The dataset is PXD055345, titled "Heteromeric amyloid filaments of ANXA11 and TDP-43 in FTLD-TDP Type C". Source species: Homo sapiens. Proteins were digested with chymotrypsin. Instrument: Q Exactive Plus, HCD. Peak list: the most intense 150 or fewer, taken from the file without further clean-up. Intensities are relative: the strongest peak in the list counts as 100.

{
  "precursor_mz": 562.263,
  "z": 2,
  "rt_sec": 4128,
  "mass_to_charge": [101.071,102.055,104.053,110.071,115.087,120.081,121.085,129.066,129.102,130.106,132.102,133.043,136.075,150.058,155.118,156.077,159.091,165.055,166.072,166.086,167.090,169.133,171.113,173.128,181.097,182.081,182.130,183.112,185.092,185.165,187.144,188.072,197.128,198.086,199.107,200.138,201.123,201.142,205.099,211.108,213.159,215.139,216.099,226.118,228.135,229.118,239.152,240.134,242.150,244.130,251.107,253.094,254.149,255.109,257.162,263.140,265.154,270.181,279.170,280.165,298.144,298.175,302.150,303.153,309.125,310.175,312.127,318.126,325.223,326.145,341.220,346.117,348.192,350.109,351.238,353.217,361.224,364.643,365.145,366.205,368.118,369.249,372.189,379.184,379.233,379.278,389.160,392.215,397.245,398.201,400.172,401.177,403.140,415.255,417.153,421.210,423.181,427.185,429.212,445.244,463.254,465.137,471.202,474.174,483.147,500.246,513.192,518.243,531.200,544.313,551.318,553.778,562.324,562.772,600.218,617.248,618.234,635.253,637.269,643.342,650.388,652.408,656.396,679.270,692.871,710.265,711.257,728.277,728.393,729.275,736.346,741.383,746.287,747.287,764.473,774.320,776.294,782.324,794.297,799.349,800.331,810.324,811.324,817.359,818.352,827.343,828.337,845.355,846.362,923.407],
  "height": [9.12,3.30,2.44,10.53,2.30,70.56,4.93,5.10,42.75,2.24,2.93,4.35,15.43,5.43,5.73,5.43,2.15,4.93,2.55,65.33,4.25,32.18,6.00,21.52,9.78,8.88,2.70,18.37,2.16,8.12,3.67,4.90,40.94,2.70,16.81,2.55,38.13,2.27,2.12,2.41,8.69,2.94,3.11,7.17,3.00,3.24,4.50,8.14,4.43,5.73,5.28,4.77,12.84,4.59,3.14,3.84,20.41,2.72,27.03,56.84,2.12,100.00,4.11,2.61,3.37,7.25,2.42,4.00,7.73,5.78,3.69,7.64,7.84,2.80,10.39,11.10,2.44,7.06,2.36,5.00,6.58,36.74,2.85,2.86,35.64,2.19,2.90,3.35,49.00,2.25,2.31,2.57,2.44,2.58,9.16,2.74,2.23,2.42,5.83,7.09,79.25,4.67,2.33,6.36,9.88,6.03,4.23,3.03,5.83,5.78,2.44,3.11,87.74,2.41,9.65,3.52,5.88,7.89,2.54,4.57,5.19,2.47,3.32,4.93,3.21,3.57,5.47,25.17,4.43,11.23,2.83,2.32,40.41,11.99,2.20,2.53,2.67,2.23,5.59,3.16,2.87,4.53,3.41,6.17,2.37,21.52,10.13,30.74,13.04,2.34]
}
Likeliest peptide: AGGC[Carbamidomethyl]AGGSQVIF [99%]
Modifications: carbamidomethylation on C4
Molecular formula: C47H74N14O16S
Monoisotopic mass: 1122.5128 Da
Matched intensity: 26%
Bonds covered: 9 of 11
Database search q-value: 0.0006
Observed mass: 1122.511 Da
Identified fragments: 120.081 -> F immonium, 166.086 -> y1, 746.287 -> b9, 845.355 -> b10, 279.170 -> y2, 728.277 -> b9-18, 827.343 -> b10-18, 846.362 -> b10 M+1, 747.287 -> b9 M+1, 729.275 -> b9-18 M+1, 600.218 -> b8-18, 417.153 -> b5, 101.071 -> a2, 346.117 -> b4, 474.174 -> b6, 817.359 -> a10, 618.234 -> b8, 531.200 -> b7, 129.066 -> b2, 121.085 -> F immonium M+1, 133.043 -> C(cam) immonium, 167.090 -> y1 M+1, 513.192 -> b7-18, 341.220 -> int QVI, 389.160 -> a5, 372.189 -> int GSQV
Looks chimeric with: DDHDPVDKIVLQKY, charge 3, m/z 562.29; its peaks: 182.081 -> y1, 310.175 -> y2, 368.118 -> b3, 483.147 -> b4, 551.318 -> y4, 650.388 -> y5, 679.270 -> b6, 794.297 -> b7